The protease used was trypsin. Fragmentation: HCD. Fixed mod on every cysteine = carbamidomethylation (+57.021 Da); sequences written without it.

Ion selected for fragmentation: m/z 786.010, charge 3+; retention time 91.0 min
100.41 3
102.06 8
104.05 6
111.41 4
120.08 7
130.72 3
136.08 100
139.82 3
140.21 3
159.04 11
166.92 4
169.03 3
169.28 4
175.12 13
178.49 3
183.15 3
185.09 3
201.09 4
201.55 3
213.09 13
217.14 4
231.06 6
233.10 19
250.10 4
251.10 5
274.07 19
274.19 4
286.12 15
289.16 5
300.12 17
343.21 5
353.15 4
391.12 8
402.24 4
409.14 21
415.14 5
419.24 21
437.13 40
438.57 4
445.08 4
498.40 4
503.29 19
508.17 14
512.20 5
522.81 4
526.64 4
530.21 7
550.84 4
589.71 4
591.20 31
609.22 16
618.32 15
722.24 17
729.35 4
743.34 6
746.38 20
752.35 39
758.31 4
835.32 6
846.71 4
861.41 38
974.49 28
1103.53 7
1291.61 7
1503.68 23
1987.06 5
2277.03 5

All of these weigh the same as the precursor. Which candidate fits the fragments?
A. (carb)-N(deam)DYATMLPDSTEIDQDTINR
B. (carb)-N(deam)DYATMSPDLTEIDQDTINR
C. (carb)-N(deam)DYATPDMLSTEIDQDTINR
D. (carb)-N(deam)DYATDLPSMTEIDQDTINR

Choice A, (carb)-N(deam)DYATMLPDSTEIDQDTINR.

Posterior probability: 90%
Assigned peaks:
| m/z | ion |
|---|---|
| 175.12 | y1 |
| 289.16 | y2 |
| 402.24 | y3 |
| 503.29 | y4 |
| 618.32 | y5 |
| 746.38 | y6 |
| 861.41 | y7 |
| 974.49 | y8 |
| 1103.53 | y9 |
| 1291.61 | y11 |
| 1503.68 | y13 |
| 752.35 | y13^2 |
| 159.04 | b1 |
| 274.07 | b2 |
| 437.13 | b3 |
| 508.17 | b4 |
| 609.22 | b5 |
| 729.35 | y6-NH3 |
| 743.34 | y13-H2O^2 |
| 591.20 | b5-H2O |
| 722.24 | b6-H2O |
| 835.32 | b7-H2O |
| 409.14 | a3 |
| 185.09 | internal PD-CO |
| 213.09 | internal PD |
| 233.10 | internal TM |
| 300.12 | internal PDS |
| 530.21 | internal PDSTE |
| 102.06 | Imm-E |
| 104.05 | Imm-M |
| 136.08 | Imm-Y |